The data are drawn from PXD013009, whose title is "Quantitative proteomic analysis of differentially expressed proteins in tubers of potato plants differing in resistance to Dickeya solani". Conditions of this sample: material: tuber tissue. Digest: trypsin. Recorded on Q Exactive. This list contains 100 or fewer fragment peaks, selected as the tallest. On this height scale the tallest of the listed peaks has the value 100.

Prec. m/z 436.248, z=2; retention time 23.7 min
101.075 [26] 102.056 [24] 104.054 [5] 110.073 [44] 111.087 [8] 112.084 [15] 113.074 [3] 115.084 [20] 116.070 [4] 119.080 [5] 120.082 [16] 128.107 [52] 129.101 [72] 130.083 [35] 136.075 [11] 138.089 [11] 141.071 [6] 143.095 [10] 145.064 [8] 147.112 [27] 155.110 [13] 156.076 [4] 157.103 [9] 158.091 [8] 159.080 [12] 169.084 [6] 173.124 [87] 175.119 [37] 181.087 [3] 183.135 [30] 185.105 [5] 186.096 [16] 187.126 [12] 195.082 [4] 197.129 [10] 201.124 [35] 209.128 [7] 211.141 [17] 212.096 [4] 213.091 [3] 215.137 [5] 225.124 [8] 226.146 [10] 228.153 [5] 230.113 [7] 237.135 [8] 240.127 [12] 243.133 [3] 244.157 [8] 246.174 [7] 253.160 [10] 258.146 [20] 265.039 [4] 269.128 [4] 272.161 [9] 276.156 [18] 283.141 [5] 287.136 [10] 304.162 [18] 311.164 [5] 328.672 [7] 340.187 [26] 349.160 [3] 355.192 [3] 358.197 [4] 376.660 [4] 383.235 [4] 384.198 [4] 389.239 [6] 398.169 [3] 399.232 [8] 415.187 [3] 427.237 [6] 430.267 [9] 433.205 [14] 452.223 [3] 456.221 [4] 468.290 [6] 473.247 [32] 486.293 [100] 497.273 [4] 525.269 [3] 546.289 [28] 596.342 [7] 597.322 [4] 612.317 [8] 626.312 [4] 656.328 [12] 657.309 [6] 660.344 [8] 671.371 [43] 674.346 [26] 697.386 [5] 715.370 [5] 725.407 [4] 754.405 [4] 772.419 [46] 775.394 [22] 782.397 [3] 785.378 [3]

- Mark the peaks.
  486.293: y4, 129.101: y1-H2O, 772.419: y7, 671.371: y6, 201.124: b2, 147.112: y1, 340.187: int. PLE, 102.056: immonium E, 258.146: b3, 276.156: y2, 287.136: int. TGQ, 596.342: b6, 389.239: y3, 427.237: p-H2O++, 468.290: y4-H2O, 283.141: int. GQP, 597.322: y5-NH3, 754.405: y7-H2O

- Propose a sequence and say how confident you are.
  VTGQPLEK
Match confidence: very high
Competing matches: none

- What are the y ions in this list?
  y1, y2, y3, y4, y6 and y7.

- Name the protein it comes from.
  ATP-dependent Clp protease proteolytic subunit (KY290_026968, A0ABQ7UZW6), residues 219 to 226.

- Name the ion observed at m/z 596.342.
  m/z 596.342 is labelled b6, which refers to the first 6 residues (VTGQPL), charge 1+.